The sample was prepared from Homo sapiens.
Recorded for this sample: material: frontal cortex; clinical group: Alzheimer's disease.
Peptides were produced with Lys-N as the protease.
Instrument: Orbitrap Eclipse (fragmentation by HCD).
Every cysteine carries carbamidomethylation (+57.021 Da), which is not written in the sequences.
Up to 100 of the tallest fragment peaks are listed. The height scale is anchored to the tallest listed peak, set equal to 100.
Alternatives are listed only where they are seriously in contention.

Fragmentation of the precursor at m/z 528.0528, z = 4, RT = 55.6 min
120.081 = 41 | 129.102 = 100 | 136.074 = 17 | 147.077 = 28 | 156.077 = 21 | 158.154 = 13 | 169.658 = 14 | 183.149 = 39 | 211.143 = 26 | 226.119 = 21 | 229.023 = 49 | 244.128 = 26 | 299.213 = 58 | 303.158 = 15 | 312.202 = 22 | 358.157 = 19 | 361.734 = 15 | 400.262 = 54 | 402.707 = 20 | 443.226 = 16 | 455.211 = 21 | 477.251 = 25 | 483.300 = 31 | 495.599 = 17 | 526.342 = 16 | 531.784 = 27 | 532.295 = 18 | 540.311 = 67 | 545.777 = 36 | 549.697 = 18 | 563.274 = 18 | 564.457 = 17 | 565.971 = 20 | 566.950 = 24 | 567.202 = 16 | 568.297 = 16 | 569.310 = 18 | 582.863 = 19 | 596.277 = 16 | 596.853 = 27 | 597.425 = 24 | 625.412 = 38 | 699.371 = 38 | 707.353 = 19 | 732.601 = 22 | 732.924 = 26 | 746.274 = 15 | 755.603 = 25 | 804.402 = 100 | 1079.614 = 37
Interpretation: KRIQVPIEDILPSKEEKS
Probability: 0.90
Lower-ranked matches: -
Modifications: none | Chemical formula: C93H161N25O30 | Share of listed intensity explained: 29% | Backbone bonds with an ion: 7 of 17 | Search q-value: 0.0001 | Protein: Nuclear receptor coactivator 7 (NCOA7, Q8NI08) | Taxon: Homo sapiens
Peak labels:
358.157  IED internal
361.734  b6^2
402.707  y7^2
455.211  PIED internal
495.599  y13^3
526.342  b4
540.311  b9^2
568.297  PIEDI internal
596.853  b10^2
625.412  b5
707.353  y6
804.402  y7
1079.614  b9